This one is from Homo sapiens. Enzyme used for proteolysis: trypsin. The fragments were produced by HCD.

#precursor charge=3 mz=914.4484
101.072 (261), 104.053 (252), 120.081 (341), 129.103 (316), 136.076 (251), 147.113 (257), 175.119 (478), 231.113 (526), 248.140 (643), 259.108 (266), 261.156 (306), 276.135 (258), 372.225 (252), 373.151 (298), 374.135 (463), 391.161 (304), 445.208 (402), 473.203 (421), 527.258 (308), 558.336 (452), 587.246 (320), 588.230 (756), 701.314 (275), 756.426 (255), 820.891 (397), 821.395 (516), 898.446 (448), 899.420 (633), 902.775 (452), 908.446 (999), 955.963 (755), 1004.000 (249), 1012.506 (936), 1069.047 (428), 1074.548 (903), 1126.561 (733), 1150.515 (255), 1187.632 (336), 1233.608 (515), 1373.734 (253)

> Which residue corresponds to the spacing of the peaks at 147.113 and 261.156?
The peaks are 114.043 apart, matching asparagine (N) with residue mass 114.043.

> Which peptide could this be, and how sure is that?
{"QFDVDILISGHTHKFEAFEHENK": "99%"}

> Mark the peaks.
ion	m/z
a1+	101.072
immonium F	120.081
y1-H2O+	129.103
y1+	147.113
a2+	248.140
b2-NH3+	259.108
y2+	261.156
b2+	276.135
b3-H2O+	373.151
b3-NH3+	374.135
b3+	391.161
b4-NH3+	473.203
y4+	527.258
b5-H2O+	587.246
b5-NH3+	588.230
b6-NH3+	701.314
y15++	899.420
prec-H2O+++	908.446
y16++	955.963
y17-NH3++	1004.000
y17++	1012.506
y18++	1069.047
y19++	1126.561
y9+	1150.515
y21++	1233.608

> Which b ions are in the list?
b2 and b3.